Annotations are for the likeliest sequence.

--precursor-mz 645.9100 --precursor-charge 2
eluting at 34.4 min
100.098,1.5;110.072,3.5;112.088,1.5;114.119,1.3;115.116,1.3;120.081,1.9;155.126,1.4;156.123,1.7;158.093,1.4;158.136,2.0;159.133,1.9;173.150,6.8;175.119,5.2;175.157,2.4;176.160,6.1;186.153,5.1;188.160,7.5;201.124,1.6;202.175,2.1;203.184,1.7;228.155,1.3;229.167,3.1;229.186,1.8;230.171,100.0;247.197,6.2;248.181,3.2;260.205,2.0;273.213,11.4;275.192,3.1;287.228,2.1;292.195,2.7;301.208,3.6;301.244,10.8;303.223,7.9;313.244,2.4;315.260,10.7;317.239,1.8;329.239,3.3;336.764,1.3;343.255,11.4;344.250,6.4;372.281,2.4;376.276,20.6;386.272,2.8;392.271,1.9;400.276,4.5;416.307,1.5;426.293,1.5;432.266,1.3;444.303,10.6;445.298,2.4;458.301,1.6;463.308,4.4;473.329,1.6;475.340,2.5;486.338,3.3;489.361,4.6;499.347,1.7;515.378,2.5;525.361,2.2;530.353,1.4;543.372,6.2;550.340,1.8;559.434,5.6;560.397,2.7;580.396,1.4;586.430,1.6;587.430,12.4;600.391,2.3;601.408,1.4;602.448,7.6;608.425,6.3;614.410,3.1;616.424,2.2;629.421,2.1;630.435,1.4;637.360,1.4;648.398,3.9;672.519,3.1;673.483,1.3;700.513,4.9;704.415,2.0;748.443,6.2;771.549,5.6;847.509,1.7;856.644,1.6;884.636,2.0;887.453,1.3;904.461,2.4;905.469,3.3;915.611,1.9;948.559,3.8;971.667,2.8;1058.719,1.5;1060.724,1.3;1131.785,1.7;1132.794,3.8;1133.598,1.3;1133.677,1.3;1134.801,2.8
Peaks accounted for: {"y1": 376.276, "y2": 463.308, "y3": 550.340, "y5": 748.443, "y6": 847.509, "y7": 948.559, "b1": 343.255, "b2": 444.303, "b3": 543.372, "y2-H2O": 445.298, "b2-H2O": 426.293, "b3-H2O": 525.361, "a1": 315.260, "a2": 416.307, "a3": 515.378, "tag ion": 230.171}
Rank 1: (tmt)-ITVTPSSK(tmt) (prob. 98%)
PTMs: a TMT 6/10/11-plex tag on the N-terminus and a TMT 6/10/11-plex tag on K8
Elemental formula: C52[13C]8H105N11[15N]2O17
Monoisotopic mass: 1289.7960 Da
Precursor error: +7.3 ppm
Bond coverage: 6 of 7
Organism: Mus musculus
Measured neutral mass: 1289.805 Da
Residues whose order the peaks leave open: T4-P5

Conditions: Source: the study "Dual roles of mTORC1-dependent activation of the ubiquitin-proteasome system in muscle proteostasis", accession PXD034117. Material from Mus musculus was analysed. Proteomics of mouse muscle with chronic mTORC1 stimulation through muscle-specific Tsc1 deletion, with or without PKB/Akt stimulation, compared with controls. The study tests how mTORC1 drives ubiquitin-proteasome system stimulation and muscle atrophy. Sample conditions: material: skeletal muscle. Enzyme: trypsin. Instrument for these spectra: Q Exactive HF.